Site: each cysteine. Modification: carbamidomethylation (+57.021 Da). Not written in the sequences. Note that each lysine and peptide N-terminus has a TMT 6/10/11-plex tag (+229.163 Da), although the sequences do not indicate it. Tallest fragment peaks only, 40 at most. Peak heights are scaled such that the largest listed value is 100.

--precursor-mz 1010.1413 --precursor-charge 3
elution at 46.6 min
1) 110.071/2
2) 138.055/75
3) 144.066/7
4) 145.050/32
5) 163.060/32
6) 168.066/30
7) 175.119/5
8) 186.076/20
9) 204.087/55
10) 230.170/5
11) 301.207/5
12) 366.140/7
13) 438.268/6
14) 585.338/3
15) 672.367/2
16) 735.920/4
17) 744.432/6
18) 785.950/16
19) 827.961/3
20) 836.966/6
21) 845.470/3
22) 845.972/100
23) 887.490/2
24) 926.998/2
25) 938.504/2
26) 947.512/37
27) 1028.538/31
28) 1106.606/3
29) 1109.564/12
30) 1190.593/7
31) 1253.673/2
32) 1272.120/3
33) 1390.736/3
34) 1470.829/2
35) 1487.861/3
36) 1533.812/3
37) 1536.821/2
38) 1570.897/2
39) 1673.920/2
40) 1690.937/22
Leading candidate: AHFSSLNLTIR with an N-glycan of about 1541 Da, composition not settled
Assignment confidence: 90%
Alternatives: none in contention
Observed mass: 3027.402 Da
Ions assigned: {"845.972": "Y1²⁺", "138.055": "HexNAc fragment oxonium", "204.087": "HexNAc oxonium", "947.512": "Y2²⁺", "1028.538": "Y3²⁺", "168.066": "HexNAc-2H2O oxonium", "1690.937": "Y1", "186.076": "HexNAc-H2O oxonium", "1109.564": "Y4²⁺", "366.140": "HexHexNAc oxonium", "144.066": "HexNAc fragment oxonium", "1190.593": "Y5²⁺", "744.432": "Y0²⁺", "438.268": "b2", "230.170": "cleaved tag", "175.119": "y1", "301.207": "b1", "585.338": "b3", "1487.861": "Y0", "110.071": "Imm-H", "672.367": "b4"}

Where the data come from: Sample: Mus musculus. RIPA lysis, acetone precipitation, reduction/alkylation, trypsin digestion, TMT11plex labelling per tissue (5 male, 5 female, pooled reference), ZIC-HILIC glycopeptide enrichment; nanoLC on Aurora column, Orbitrap Exploris 240, positive DDA, stepped HCD for glycopeptides. Experimental condition: strain: C57BL/6N; material: small intestine; extract: glycopeptide enriched (ZIC-HILIC); sex: 5 male and 5 female mice plus pooled reference in one TMT set. enzyme=trypsin. Note that the data were acquired on Orbitrap Exploris 240 with HCD fragmentation.